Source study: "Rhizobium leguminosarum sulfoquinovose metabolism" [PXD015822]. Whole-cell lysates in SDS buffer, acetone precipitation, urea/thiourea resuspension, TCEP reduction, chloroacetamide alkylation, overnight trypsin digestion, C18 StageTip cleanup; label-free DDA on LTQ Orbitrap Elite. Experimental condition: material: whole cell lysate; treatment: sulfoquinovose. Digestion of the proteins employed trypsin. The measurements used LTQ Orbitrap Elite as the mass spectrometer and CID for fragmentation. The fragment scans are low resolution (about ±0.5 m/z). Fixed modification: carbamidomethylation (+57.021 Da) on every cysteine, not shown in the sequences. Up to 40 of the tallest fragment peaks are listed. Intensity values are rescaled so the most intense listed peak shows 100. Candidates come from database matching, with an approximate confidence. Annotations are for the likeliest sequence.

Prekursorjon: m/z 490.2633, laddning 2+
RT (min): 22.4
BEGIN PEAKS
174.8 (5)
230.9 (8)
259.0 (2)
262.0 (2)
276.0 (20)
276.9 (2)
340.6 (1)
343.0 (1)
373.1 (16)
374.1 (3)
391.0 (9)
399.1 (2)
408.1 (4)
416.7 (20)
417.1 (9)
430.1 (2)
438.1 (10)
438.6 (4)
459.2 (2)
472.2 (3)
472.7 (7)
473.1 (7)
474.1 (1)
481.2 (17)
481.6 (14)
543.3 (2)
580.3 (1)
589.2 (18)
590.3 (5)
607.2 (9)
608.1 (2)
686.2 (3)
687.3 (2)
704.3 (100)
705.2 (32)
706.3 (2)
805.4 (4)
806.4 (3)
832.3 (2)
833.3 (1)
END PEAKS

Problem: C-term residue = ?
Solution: Arginine, R.

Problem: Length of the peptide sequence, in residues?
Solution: 8 residues long.

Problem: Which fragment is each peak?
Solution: y1 = 174.8, b2-NH3 = 259.0, b2 = 276.0, y3 or b3-H2O = 373.1, b3 = 391.0, y7 2+ = 416.7, precursor-H2O 2+ = 481.2, y5 = 589.2, y5 isotope = 590.3, b5 = 607.2, b5 isotope = 608.1, y6-H2O = 686.2, y6-H2O isotope = 687.3, y6 = 704.3, y6 isotope = 705.2, b7 = 805.4

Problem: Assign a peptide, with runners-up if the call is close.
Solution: FKDTDVVR
Certainty: 99%

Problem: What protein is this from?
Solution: PhoH-like protein (GGE66_002583, A0A7Z0IZW1, Rhizobium leguminosarum), residues 317 to 324 (shared; other genes: 3).

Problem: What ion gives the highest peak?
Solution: At m/z 704.3 the ion is y6, which denotes the last 6 residues (DTDVVR), charge 1+.

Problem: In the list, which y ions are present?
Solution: y1, y5, y6 and y7.

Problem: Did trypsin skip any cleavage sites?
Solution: Cleavage did not occur after K2; the total is 1.